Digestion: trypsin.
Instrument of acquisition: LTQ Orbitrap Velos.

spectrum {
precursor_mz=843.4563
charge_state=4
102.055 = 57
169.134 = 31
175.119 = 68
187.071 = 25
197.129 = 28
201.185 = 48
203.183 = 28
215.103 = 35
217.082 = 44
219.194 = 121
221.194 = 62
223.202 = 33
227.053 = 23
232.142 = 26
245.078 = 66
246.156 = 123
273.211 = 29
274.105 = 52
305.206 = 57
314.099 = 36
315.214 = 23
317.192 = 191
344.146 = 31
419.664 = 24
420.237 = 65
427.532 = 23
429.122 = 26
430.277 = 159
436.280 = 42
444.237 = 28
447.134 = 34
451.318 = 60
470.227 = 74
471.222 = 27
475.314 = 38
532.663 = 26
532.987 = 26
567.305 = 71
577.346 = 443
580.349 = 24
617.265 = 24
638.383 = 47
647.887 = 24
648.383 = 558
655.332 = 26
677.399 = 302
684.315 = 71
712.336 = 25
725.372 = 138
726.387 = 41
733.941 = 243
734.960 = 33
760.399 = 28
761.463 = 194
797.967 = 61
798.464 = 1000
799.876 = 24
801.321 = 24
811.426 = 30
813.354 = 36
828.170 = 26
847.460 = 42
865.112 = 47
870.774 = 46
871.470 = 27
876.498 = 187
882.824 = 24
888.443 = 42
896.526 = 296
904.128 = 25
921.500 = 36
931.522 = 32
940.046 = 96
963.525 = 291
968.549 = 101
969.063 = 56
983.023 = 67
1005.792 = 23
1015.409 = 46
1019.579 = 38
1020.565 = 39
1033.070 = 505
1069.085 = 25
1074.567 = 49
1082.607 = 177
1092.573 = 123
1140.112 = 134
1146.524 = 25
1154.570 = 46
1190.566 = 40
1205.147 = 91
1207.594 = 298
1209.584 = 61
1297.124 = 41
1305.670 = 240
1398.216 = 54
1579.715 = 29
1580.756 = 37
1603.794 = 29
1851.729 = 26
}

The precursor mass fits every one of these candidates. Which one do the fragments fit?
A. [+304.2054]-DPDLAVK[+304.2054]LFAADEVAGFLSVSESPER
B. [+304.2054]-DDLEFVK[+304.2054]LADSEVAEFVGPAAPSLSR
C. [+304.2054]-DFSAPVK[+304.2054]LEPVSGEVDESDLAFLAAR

Choose C, [+304.2054]-DFSAPVK[+304.2054]LEPVSGEVDESDLAFLAAR.

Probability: 99%
Peak assignments:
  175.119 y1
  246.156 y2
  317.192 y3
  430.277 y4
  577.346 y5
  648.383 y6
  761.463 y7
  876.498 y8
  963.525 y9
  1092.573 y10
  1207.594 y11
  888.443 y17²⁺
  882.824 y22³⁺
  420.237 b1
  567.305 b2
  725.372 b4
  921.500 b6
  677.399 b7²⁺
  733.941 b8²⁺
  798.464 b9²⁺
  896.526 b11²⁺
  940.046 b12²⁺
  968.549 b13²⁺
  1033.070 b14²⁺
  1082.607 b15²⁺
  1140.112 b16²⁺
  1305.670 b19²⁺
  1074.567 y10-H2O
  1190.566 y11-NH3
  931.522 b12-NH3²⁺
  169.134 PV-CO internal
  187.071 GE internal
  197.129 PV internal
  215.103 VD internal
  217.082 ES internal
  245.078 DE internal
  274.105 SGE internal
  344.146 EVD internal
  447.134 DESD internal
  470.227 PVSGE internal
  102.055 imm(E)